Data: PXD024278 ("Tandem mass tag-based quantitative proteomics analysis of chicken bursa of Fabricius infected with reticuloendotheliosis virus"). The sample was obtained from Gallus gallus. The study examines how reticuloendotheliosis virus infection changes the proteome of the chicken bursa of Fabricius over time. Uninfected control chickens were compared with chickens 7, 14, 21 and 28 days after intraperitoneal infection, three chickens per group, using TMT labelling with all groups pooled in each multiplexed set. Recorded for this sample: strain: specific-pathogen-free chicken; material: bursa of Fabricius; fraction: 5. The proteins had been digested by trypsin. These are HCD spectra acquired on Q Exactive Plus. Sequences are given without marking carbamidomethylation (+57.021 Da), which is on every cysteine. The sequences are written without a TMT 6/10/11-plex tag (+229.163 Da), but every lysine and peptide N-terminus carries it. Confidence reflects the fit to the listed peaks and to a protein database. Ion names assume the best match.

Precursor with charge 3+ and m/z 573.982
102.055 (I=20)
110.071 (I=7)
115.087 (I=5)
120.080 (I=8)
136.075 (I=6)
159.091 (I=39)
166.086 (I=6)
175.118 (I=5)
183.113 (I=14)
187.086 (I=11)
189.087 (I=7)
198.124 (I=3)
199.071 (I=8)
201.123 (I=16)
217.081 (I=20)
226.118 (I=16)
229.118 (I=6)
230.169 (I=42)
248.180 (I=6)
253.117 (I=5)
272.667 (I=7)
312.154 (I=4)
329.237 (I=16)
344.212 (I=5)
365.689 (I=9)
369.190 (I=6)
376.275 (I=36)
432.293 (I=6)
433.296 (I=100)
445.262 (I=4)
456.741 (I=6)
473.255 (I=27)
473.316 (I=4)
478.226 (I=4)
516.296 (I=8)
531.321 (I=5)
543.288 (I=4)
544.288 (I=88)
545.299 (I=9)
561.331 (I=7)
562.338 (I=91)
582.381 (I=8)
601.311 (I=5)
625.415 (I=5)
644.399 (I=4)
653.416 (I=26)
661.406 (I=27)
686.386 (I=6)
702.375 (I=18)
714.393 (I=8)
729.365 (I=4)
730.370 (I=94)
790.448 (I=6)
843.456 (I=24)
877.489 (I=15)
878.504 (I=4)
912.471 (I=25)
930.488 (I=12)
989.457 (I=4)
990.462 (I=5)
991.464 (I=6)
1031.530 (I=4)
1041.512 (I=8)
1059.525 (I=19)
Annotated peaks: y1 +K = 376.28, y2 +G = 433.30, y3 +E = 562.34, y4 +V = 661.41, y5 +E = 790.45, y6 +S = 877.49, b1 +N = 344.21, b2 +E = 473.26, b3 +A = 544.29, b4 +W = 730.37, b5 +L = 843.46, b6 +S = 930.49, b7 +E = 1059.53, y3-H2O++ = 272.67, b6-H2O = 912.47, b7-H2O = 1041.51, a2 = 445.26, a3 = 516.30, a4 = 702.38, a7 = 1031.53, int. LS-H2O = 183.11, int. SE-CO = 189.09, int. SE-H2O = 199.07, int. LS = 201.12, int. SE = 217.08, int. EV = 229.12, E immonium = 102.06, W immonium = 159.09, tag ion = 230.17
Matches:
1) NEAWLSEVEGK (almost certain, 99%)
Modified residues: only the fixed ones | Formula: C71[13C]8H124N16[15N]2O24 | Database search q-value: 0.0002 | Taxon: Gallus gallus | Measured neutral mass: 1718.924 Da | Residues the ladder does not order: none